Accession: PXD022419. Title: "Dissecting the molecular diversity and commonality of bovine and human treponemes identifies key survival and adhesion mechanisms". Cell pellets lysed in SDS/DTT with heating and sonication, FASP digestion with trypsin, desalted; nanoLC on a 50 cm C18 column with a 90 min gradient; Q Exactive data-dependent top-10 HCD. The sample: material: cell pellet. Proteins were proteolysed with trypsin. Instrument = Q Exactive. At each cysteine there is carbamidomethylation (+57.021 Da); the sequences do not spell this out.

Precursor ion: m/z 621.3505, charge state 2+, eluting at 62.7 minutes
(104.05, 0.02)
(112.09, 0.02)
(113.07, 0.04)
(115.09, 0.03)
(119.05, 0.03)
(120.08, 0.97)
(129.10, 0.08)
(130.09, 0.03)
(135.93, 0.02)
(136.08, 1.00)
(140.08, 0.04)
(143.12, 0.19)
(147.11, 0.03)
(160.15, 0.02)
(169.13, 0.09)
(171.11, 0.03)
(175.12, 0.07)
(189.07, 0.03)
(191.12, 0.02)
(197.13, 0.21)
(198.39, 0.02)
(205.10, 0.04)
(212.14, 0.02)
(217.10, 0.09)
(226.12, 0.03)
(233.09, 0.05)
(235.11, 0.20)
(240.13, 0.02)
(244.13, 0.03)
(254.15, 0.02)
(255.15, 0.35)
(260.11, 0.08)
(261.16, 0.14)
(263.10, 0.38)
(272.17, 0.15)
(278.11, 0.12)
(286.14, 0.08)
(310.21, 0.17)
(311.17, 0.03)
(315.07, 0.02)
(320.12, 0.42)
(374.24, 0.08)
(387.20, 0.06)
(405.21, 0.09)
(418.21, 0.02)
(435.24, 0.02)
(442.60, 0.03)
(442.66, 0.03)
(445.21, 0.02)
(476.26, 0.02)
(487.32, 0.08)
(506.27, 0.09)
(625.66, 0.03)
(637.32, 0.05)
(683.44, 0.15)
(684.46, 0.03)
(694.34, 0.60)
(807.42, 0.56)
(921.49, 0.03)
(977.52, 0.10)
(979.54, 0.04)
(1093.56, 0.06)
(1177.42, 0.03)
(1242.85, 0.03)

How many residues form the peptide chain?
The peptide has 11 residues.

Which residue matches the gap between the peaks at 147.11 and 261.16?
The interval measures 114.05 and matches asparagine (N), residue mass 114.04.

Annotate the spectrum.
y1-H2O = 129.10 | y1-NH3 = 130.09 | immonium Y = 136.08 | y1 = 147.11 | y2-NH3 = 244.13 | a3 = 254.15 | y2 = 261.16 | internal-PVI = 310.21 | internal-NPV = 311.17 | y3 = 374.24 | b4 = 445.21 | y4 = 487.32 | y6 = 683.44

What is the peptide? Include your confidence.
{"(-17.03)-QGIYNPVILNK": "99%"}

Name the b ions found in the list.
b4.

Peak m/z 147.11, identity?
That's y1 at m/z 147.11, in other words the last residue (K), charge 1+.

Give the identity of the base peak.
What appears at m/z 136.08 is immonium Y, namely the immonium ion of tyrosine.

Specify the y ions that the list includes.
y1, y2, y3, y4 and y6.